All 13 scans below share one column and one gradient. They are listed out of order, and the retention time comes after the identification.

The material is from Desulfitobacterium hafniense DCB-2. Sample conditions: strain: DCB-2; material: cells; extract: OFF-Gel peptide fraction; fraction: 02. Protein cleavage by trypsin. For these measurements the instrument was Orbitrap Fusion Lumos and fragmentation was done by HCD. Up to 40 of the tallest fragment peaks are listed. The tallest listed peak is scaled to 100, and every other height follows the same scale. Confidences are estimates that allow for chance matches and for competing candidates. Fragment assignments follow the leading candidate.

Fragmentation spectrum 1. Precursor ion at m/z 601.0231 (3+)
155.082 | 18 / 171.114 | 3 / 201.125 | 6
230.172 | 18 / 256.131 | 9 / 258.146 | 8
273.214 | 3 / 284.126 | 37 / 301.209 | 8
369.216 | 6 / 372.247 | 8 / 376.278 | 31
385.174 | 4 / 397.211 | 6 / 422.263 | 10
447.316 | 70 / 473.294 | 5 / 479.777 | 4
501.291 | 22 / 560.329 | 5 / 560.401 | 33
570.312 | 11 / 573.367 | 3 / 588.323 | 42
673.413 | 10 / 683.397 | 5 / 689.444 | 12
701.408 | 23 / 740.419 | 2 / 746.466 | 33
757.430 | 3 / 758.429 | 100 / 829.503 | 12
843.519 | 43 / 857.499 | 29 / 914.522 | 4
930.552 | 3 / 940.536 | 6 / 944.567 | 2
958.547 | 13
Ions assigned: 376.278 = y1+ | 447.316 = y2+ | 560.401 = y3+ | 689.444 = y4+ | 746.466 = y5+ | 843.519 = y6+ | 422.263 = y6++ | 944.567 = y7+ | 301.209 = b1+ | 372.247 = b2+ | 501.291 = b3+ | 588.323 = b4+ | 701.408 = b5+ | 758.429 = b6+ | 857.499 = b7+ | 958.547 = b8+ | 570.312 = b4-H2O+ | 683.397 = b5-H2O+ | 740.419 = b6-H2O+ | 940.536 = b8-H2O+ | 273.214 = a1+ | 473.294 = a3+ | 560.329 = a4+ | 673.413 = a5+ | 829.503 = a7+ | 930.552 = a8+ | 155.082 = internal-PG | 171.114 = internal-LG | 201.125 = internal-SL | 256.131 = internal-TPG | 258.146 = internal-SLG | 284.126 = internal-PGE | 385.174 = internal-TPGE | 397.211 = internal-PGEI | 230.172 = cleaved tag
Candidates:
1. [+229.1629]-AAESLGVTPGEIAK[+229.1629]	very high
tR = 85.1 min

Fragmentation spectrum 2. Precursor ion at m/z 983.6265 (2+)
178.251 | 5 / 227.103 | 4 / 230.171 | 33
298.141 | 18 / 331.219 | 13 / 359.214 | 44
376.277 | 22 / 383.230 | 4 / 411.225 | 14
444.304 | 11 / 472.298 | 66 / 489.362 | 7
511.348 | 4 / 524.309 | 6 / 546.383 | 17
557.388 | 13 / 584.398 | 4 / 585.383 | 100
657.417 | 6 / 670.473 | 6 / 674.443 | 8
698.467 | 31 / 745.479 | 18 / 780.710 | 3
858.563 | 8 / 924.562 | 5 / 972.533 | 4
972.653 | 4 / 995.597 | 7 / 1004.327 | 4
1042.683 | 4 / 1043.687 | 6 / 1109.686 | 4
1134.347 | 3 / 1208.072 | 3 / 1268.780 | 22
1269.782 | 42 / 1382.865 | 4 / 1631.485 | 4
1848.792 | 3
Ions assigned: 376.277 = y1+ | 489.362 = y2+ | 546.383 = y3+ | 674.443 = y4+ | 745.479 = y5+ | 858.563 = y6+ | 1042.683 = y8+ | 1268.780 = y10+ | 359.214 = b1+ | 472.298 = b2+ | 585.383 = b3+ | 698.467 = b4+ | 924.562 = b6+ | 995.597 = b7+ | 657.417 = y4-NH3+ | 331.219 = a1+ | 444.304 = a2+ | 557.388 = a3+ | 670.473 = a4+ | 227.103 = internal-PE | 298.141 = internal-PEA | 411.225 = internal-IPEA | 524.309 = internal-PEALI | 230.171 = cleaved tag
Candidates:
1. [+229.1629]-ELLIPEALIAQGLK[+229.1629]	very high
tR = 123.5 min

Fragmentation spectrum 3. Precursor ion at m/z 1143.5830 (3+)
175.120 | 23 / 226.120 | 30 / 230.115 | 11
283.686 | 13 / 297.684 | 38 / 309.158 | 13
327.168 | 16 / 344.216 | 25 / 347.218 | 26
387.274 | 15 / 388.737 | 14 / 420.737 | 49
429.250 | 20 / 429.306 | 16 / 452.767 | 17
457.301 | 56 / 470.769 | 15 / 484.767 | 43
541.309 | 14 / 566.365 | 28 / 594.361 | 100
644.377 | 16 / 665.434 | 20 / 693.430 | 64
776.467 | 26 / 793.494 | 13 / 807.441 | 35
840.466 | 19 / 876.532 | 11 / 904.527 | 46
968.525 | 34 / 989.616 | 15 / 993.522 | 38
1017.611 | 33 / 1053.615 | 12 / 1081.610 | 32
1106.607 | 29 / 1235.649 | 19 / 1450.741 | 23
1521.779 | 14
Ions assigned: 175.120 = y1+ | 387.274 = y3+ | 644.377 = y5+ | 807.441 = y6+ | 993.522 = y7+ | 1106.607 = y8+ | 1235.649 = y9+ | 1450.741 = y11+ | 1521.779 = y12+ | 344.216 = b1+ | 457.301 = b2+ | 594.361 = b3+ | 297.684 = b3++ | 693.430 = b4+ | 347.218 = b4++ | 840.466 = b5+ | 420.737 = b5++ | 968.525 = b6+ | 484.767 = b6++ | 1081.610 = b7+ | 541.309 = b7++ | 776.467 = b5-CH4SO+ | 904.527 = b6-CH4SO+ | 1017.611 = b7-CH4SO+ | 429.306 = a2+ | 566.365 = a3+ | 665.434 = a4+ | 1053.615 = a7+ | 226.120 = internal-PQ | 230.115 = internal-QT | 309.158 = internal-PQT-H2O | 327.168 = internal-PQT
Candidates:
1. [+229.1629]-NLHVM[+15.9949]QLPQTQQDEASQELWYQEVLR	very high
tR = 98.3 min

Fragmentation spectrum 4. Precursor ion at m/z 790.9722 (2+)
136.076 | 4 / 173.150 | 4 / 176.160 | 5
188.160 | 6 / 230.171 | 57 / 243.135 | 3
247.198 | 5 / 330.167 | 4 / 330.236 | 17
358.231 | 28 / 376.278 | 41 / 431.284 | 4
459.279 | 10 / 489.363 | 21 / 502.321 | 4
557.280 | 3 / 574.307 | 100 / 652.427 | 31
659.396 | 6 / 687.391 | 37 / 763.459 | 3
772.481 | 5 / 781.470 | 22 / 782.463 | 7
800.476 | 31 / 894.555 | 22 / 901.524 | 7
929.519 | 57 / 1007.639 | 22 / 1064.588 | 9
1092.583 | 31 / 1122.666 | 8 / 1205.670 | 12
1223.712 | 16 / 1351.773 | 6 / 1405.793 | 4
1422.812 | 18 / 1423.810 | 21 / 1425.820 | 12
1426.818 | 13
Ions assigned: 376.278 = y1+ | 489.363 = y2+ | 652.427 = y3+ | 781.470 = y4+ | 894.555 = y5+ | 1007.639 = y6+ | 1122.666 = y7+ | 1223.712 = y8+ | 358.231 = b1+ | 459.279 = b2+ | 574.307 = b3+ | 687.391 = b4+ | 800.476 = b5+ | 929.519 = b6+ | 1092.583 = b7+ | 1205.670 = b8+ | 763.459 = y4-H2O+ | 557.280 = b3-NH3+ | 330.236 = a1+ | 431.284 = a2+ | 659.396 = a4+ | 772.481 = a5+ | 901.524 = a6+ | 1064.588 = a7+ | 782.463 = precursor-NH3++ | 243.135 = internal-LE | 330.167 = internal-TDI | 136.076 = Imm-Y | 230.171 = cleaved tag
Candidates:
1. [+229.1629]-QTDILEYIK[+229.1629]	very high
tR = 102.4 min

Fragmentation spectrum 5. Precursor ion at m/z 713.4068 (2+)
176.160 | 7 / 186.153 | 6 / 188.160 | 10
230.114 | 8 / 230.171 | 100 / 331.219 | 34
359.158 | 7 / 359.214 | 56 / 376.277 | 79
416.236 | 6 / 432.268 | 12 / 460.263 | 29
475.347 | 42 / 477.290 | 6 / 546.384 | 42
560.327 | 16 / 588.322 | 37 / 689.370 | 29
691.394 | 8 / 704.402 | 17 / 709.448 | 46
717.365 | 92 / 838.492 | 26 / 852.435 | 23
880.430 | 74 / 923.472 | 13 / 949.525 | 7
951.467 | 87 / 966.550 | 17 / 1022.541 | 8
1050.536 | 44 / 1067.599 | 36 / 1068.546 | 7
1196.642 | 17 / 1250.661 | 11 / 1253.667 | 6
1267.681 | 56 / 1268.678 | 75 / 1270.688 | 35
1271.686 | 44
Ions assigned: 376.277 = y1+ | 475.347 = y2+ | 546.384 = y3+ | 709.448 = y4+ | 838.492 = y5+ | 966.550 = y6+ | 1067.599 = y7+ | 359.214 = b1+ | 460.263 = b2+ | 588.322 = b3+ | 717.365 = b4+ | 880.430 = b5+ | 951.467 = b6+ | 1050.536 = b7+ | 949.525 = y6-NH3+ | 331.219 = a1+ | 432.268 = a2+ | 560.327 = a3+ | 689.370 = a4+ | 852.435 = a5+ | 923.472 = a6+ | 1022.541 = a7+ | 704.402 = precursor-H2O++ | 230.114 = internal-TQ | 359.158 = internal-TQE | 230.171 = cleaved tag
Candidates:
1. [+229.1629]-ETQEYAVK[+229.1629]	very high
tR = 63.3 min

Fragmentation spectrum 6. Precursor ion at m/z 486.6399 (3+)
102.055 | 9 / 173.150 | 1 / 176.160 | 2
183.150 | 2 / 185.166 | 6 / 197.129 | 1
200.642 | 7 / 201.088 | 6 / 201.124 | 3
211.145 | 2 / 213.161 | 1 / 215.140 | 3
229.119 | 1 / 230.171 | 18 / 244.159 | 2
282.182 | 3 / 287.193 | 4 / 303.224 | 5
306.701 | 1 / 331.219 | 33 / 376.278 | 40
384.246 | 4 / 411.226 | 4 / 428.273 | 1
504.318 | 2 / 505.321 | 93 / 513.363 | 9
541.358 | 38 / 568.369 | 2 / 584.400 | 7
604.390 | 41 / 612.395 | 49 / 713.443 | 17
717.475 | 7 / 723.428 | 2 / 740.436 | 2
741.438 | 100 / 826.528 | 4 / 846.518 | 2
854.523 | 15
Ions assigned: 376.278 = y1+ | 505.321 = y2+ | 604.390 = y3+ | 717.475 = y4+ | 846.518 = y5+ | 331.219 = b1+ | 428.273 = b2+ | 541.358 = b3+ | 612.395 = b4+ | 741.438 = b5+ | 854.523 = b6+ | 244.159 = y2-H2O++ | 723.428 = b5-H2O+ | 303.224 = a1+ | 513.363 = a3+ | 584.400 = a4+ | 713.443 = a5+ | 826.528 = a6+ | 183.150 = internal-PL-CO | 185.166 = internal-LV-CO | 201.088 = internal-AE | 201.124 = internal-VE-CO | 211.145 = internal-PL | 213.161 = internal-LV | 229.119 = internal-VE | 282.182 = internal-PLA | 411.226 = internal-PLAE | 102.055 = Imm-E | 230.171 = cleaved tag
Candidates:
1. [+229.1629]-TPLAELVEK[+229.1629]	very high
tR = 98.1 min

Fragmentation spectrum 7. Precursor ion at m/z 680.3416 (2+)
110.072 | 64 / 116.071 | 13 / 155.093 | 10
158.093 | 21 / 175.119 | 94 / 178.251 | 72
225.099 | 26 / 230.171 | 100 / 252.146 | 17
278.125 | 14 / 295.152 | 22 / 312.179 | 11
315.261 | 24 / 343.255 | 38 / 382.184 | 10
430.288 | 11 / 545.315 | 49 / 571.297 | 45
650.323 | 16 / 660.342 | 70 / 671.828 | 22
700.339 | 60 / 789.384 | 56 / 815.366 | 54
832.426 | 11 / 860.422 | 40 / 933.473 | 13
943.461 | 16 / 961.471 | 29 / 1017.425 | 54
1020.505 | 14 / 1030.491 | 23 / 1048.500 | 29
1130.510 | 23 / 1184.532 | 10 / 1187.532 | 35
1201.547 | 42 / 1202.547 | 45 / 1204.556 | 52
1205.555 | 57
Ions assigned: 175.119 = y1+ | 312.179 = y2+ | 571.297 = y5+ | 700.339 = y6+ | 815.366 = y7+ | 1017.425 = y9+ | 343.255 = b1+ | 430.288 = b2+ | 545.315 = b3+ | 660.342 = b4+ | 789.384 = b5+ | 860.422 = b6+ | 961.471 = b7+ | 1048.500 = b8+ | 158.093 = y1-NH3+ | 295.152 = y2-NH3+ | 382.184 = y3-NH3+ | 943.461 = b7-H2O+ | 1030.491 = b8-H2O+ | 315.261 = a1+ | 832.426 = a6+ | 933.473 = a7+ | 1020.505 = a8+ | 671.828 = precursor-NH3++ | 225.099 = internal-SH | 110.072 = Imm-H | 230.171 = cleaved tag
Candidates:
1. [+229.1629]-LSDDEATSHR	very high
tR = 46.8 min

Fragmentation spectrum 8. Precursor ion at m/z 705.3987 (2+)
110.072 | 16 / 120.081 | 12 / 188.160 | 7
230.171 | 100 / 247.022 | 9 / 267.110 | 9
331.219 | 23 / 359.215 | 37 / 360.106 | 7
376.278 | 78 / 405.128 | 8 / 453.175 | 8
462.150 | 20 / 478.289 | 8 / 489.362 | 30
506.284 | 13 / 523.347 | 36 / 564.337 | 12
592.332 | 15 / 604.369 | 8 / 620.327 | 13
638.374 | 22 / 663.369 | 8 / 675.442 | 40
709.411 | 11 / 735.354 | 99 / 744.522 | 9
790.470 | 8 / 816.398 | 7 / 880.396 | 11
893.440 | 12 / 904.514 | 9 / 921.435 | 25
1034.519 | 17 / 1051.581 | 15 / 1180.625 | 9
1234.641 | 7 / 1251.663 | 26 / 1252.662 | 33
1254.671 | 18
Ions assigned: 376.278 = y1+ | 489.362 = y2+ | 675.442 = y3+ | 790.470 = y4+ | 904.514 = y5+ | 1051.581 = y6+ | 359.215 = b1+ | 506.284 = b2+ | 620.327 = b3+ | 735.354 = b4+ | 921.435 = b5+ | 1034.519 = b6+ | 331.219 = a1+ | 478.289 = a2+ | 592.332 = a3+ | 893.440 = a5+ | 120.081 = Imm-F | 230.171 = cleaved tag
Candidates:
1. [+229.1629]-EFNDWLK[+229.1629]	very high
tR = 96.3 min

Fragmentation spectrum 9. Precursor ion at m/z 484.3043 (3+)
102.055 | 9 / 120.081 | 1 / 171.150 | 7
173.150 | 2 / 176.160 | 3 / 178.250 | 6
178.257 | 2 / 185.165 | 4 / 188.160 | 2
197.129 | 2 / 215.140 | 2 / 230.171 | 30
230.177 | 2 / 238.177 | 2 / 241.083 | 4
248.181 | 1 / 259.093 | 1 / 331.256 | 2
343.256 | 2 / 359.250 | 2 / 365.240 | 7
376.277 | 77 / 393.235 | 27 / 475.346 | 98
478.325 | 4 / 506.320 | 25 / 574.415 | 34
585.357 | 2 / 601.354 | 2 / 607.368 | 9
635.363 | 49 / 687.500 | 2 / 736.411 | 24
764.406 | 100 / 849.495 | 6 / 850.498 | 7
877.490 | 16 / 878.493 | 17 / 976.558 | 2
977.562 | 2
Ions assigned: 376.277 = y1+ | 475.346 = y2+ | 238.177 = y2++ | 574.415 = y3+ | 687.500 = y4+ | 393.235 = b1+ | 506.320 = b2+ | 635.363 = b3+ | 764.406 = b4+ | 877.490 = b5+ | 976.558 = b6+ | 359.250 = y1-NH3+ | 365.240 = a1+ | 478.325 = a2+ | 607.368 = a3+ | 736.411 = a4+ | 849.495 = a5+ | 241.083 = internal-EE-H2O | 259.093 = internal-EE | 102.055 = Imm-E | 230.171 = cleaved tag | 878.493 = b5+ 13C
Candidates:
1. [+229.1629]-YLEEIVVK[+229.1629]	very high
tR = 97.9 min

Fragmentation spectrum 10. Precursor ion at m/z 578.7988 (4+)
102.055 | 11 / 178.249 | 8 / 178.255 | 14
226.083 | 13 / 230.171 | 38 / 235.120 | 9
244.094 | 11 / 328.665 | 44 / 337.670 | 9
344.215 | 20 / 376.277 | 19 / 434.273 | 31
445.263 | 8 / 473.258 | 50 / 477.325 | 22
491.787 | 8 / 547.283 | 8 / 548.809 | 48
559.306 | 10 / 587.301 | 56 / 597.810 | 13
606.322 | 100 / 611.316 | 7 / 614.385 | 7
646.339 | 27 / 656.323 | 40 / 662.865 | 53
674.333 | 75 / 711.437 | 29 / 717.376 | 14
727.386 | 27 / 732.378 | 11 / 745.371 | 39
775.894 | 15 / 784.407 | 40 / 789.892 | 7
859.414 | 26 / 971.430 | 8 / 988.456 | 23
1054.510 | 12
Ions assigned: 376.277 = y1+ | 477.325 = y2+ | 614.385 = y3+ | 711.437 = y4+ | 434.273 = y5++ | 491.787 = y6++ | 548.809 = y7++ | 606.322 = y8++ | 662.865 = y9++ | 727.386 = y10++ | 784.407 = y11++ | 344.215 = b1+ | 473.258 = b2+ | 587.301 = b3+ | 674.333 = b4+ | 745.371 = b5+ | 859.414 = b6+ | 988.456 = b7+ | 597.810 = y8-NH3++ | 775.894 = y11-NH3++ | 656.323 = b4-H2O+ | 971.430 = b7-NH3+ | 445.263 = a2+ | 559.306 = a3+ | 646.339 = a4+ | 717.376 = a5+ | 226.083 = internal-EN-H2O | 235.120 = internal-PH | 244.094 = internal-EN | 102.055 = Imm-E | 230.171 = cleaved tag
Candidates:
1. [+229.1629]-NENSANEIDNDRPHTK[+229.1629]	very high
tR = 50.0 min

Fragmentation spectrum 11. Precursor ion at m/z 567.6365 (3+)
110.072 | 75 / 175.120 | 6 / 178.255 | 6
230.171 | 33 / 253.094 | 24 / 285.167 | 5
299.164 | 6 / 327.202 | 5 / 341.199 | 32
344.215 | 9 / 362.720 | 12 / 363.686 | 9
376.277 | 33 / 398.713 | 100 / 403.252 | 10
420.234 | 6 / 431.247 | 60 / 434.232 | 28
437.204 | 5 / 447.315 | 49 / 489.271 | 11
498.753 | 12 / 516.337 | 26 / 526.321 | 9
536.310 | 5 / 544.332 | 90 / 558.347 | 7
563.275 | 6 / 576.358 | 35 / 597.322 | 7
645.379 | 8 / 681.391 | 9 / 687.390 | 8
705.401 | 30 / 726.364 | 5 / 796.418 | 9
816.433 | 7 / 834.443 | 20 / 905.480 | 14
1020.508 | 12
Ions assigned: 376.277 = y1+ | 447.315 = y2+ | 576.358 = y3+ | 705.401 = y4+ | 834.443 = y5+ | 905.480 = y6+ | 1020.508 = y7+ | 344.215 = b1+ | 431.247 = b2+ | 544.332 = b3+ | 681.391 = b4+ | 341.199 = b4++ | 796.418 = b5+ | 398.713 = b5++ | 434.232 = b6++ | 498.753 = b7++ | 563.275 = b8++ | 558.347 = y3-H2O+ | 687.390 = y4-H2O+ | 816.433 = y5-H2O+ | 526.321 = b3-H2O+ | 403.252 = a2+ | 516.337 = a3+ | 253.094 = internal-HD | 110.072 = Imm-H | 230.171 = cleaved tag
Candidates:
1. [+229.1629]-NSIHDAEEEAK[+229.1629]	very high
tR = 56.3 min

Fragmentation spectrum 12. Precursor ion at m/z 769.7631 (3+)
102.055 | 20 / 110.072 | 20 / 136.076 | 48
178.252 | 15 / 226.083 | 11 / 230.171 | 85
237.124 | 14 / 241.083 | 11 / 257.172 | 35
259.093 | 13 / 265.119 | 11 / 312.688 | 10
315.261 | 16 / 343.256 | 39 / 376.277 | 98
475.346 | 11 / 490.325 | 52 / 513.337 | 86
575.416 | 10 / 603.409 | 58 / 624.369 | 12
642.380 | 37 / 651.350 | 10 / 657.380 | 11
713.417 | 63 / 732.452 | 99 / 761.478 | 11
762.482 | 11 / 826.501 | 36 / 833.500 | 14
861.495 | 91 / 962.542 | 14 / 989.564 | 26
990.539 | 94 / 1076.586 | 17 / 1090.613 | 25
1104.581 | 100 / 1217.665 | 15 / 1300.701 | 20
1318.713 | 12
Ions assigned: 376.277 = y1+ | 513.337 = y2+ | 257.172 = y2++ | 642.380 = y3+ | 713.417 = y4+ | 826.501 = y5+ | 989.564 = y6+ | 1090.613 = y7+ | 343.256 = b1+ | 490.325 = b2+ | 603.409 = b3+ | 732.452 = b4+ | 861.495 = b5+ | 990.539 = b6+ | 1104.581 = b7+ | 1217.665 = b8+ | 1318.713 = b9+ | 624.369 = y3-H2O+ | 312.688 = y3-H2O++ | 1300.701 = b9-H2O+ | 315.261 = a1+ | 575.416 = a3+ | 833.500 = a5+ | 962.542 = a6+ | 1076.586 = a7+ | 237.124 = internal-TY-CO | 241.083 = internal-EE-H2O | 259.093 = internal-EE | 265.119 = internal-TY | 102.055 = Imm-E | 110.072 = Imm-H | 136.076 = Imm-Y | 230.171 = cleaved tag
Candidates:
1. [+229.1629]-IFLEEENITYLAEHK[+229.1629]	very high
tR = 107.2 min

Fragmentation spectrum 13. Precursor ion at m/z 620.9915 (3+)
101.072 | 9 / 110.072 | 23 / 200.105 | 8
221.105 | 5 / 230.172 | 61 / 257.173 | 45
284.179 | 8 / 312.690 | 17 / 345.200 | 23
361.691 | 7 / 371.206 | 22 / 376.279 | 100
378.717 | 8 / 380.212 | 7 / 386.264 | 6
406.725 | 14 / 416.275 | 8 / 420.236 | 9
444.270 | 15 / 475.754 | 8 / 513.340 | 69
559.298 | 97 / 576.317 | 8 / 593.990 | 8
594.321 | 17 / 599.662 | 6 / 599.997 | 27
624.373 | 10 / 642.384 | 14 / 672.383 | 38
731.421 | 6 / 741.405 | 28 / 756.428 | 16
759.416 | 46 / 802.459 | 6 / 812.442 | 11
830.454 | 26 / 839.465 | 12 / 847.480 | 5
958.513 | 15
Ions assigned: 376.279 = y1+ | 513.340 = y2+ | 257.173 = y2++ | 642.384 = y3+ | 756.428 = y4+ | 378.717 = y4++ | 345.200 = b1+ | 444.270 = b2+ | 559.298 = b3+ | 672.383 = b4+ | 759.416 = b5+ | 830.454 = b6+ | 958.513 = b7+ | 624.373 = y3-H2O+ | 312.690 = y3-H2O++ | 839.465 = y5-CH4SO+ | 741.405 = b5-H2O+ | 812.442 = b6-H2O+ | 416.275 = a2+ | 731.421 = a5+ | 802.459 = a6+ | 599.662 = precursor-CH4SO+++ | 200.105 = internal-AQ | 101.072 = Imm-Q | 110.072 = Imm-H | 230.172 = cleaved tag
Candidates:
1. [+229.1629]-DVDLSAQM[+15.9949]NEHK[+229.1629]	very high
tR = 61.7 min